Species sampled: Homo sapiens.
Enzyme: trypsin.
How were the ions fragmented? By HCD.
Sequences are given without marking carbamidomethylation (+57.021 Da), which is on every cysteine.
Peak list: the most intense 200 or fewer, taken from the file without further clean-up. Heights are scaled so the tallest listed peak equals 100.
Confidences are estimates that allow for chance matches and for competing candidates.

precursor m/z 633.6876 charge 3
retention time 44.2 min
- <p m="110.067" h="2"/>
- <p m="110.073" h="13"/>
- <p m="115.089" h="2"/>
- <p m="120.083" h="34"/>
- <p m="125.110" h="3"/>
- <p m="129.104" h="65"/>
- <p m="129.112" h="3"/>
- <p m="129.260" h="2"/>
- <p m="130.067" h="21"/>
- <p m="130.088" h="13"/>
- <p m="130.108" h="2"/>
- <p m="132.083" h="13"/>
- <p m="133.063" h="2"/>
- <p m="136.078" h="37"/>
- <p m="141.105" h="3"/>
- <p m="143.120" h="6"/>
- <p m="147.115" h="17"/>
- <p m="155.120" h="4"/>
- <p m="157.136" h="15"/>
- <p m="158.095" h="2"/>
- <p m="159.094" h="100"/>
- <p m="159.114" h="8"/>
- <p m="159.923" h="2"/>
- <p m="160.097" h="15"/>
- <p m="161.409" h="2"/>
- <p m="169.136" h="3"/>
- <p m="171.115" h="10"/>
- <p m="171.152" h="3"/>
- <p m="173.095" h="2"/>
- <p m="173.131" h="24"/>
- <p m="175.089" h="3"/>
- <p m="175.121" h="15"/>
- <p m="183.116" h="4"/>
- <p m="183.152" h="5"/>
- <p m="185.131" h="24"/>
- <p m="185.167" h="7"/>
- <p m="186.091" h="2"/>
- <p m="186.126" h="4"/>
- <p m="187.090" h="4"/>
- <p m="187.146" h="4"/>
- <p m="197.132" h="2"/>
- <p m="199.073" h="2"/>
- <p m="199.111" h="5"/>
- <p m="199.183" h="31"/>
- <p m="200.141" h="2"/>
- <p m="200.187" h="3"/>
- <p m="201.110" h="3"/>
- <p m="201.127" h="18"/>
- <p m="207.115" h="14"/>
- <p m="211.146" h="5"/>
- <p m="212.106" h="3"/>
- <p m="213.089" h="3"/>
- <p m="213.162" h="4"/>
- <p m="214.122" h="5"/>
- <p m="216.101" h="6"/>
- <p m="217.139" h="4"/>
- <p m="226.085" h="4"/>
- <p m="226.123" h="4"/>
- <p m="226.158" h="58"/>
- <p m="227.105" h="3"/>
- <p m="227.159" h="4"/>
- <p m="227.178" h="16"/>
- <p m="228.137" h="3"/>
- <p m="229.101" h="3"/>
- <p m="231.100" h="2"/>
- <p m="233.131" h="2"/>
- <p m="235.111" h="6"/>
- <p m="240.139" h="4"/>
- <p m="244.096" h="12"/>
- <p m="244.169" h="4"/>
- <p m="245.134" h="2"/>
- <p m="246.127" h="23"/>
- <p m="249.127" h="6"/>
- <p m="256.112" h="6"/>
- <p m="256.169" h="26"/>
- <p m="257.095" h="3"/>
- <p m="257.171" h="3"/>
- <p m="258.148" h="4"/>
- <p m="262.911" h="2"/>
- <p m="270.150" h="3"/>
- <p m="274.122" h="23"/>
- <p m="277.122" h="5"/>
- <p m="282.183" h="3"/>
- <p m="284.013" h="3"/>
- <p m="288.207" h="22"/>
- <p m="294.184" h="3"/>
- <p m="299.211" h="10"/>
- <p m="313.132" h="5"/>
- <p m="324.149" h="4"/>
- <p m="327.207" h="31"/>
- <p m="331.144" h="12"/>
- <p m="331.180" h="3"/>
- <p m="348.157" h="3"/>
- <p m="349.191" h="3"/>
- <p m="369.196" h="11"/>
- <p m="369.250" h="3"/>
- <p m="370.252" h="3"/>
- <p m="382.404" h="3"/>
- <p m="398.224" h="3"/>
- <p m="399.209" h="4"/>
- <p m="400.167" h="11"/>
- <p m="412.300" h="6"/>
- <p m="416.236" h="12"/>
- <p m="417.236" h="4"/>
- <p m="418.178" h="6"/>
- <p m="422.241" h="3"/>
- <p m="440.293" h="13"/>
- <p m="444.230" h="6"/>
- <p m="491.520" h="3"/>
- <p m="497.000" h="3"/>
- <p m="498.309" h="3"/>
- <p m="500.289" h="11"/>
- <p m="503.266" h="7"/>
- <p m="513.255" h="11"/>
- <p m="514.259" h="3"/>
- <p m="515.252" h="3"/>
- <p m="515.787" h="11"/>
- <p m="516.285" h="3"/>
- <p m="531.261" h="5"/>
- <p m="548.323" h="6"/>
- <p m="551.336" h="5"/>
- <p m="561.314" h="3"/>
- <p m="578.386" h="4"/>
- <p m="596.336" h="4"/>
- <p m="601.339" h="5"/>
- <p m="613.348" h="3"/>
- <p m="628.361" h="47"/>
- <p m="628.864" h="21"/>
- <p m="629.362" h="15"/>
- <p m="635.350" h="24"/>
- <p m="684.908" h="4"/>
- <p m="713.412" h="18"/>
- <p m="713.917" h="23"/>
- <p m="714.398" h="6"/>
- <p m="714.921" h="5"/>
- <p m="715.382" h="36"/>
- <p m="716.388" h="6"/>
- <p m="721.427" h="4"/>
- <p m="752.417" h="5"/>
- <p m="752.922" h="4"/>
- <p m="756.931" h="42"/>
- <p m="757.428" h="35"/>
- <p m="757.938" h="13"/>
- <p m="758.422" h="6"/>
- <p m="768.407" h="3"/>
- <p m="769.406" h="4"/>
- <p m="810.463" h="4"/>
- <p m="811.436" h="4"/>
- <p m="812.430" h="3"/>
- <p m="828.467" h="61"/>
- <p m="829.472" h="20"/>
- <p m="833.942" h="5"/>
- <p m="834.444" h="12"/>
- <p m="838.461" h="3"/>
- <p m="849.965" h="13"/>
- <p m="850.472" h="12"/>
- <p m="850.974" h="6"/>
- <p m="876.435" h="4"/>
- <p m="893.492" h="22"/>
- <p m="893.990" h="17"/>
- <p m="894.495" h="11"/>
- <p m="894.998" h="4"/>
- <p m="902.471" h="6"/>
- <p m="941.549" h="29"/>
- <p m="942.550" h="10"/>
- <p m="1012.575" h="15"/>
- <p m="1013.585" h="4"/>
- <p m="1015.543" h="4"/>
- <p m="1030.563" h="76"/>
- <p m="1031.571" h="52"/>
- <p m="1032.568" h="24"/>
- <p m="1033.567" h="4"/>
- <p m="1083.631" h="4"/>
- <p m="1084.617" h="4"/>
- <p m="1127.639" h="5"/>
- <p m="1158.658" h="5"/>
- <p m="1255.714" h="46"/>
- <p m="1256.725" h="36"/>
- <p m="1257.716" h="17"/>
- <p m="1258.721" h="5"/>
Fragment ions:
129.104 y1-H2O
130.088 y1-NH3
147.115 y1
159.094 imm. W
160.097 imm. W 13C
173.131 a2
183.116 b2-H2O
201.127 b2
240.139 internal-SGI-H2O
258.148 internal-SGI
313.132 internal-WSG-H2O
331.144 internal-WSG
369.196 b3-H2O
416.236 y3-H2O
417.236 y3-H2O 13C
418.178 internal-SWSG
444.230 internal-WSGI
503.266 a5
513.255 b5-H2O
514.259 b5-H2O 13C
515.787 y8^2
516.285 y8^2 13C
531.261 b5
578.386 internal-PKPVR
628.361 y10^2
628.864 y10^2 13C
629.362 y10^2 13C2
684.908 y11^2
713.412 y12^2
713.917 y12^2 13C
756.931 y13^2
757.428 y13^2 13C
834.444 y6
849.965 y14^2
850.472 y14^2 13C
850.974 y14^2 13C2
893.492 y15^2
893.990 y15^2 13C
894.495 y15^2 13C2
894.998 y15^2 13C3
1030.563 y8
1031.571 y8 13C
1032.568 y8 13C2
1033.567 y8 13C3
1158.658 y9
1255.714 y10
1256.725 y10 13C
Best hit: LSWSGIPKPVRPM[Oxidation]TWK
Confidence in the match: 0.99
Modifications: oxidation on M13 | Error: +9.1 ppm | Backbone bonds with an ion: 10 of 15 | Protein match: TBC1 domain family member 22A (TBC1D22A, Q8WUA7) | Protein positions: 218-233 | Protein's organism: Homo sapiens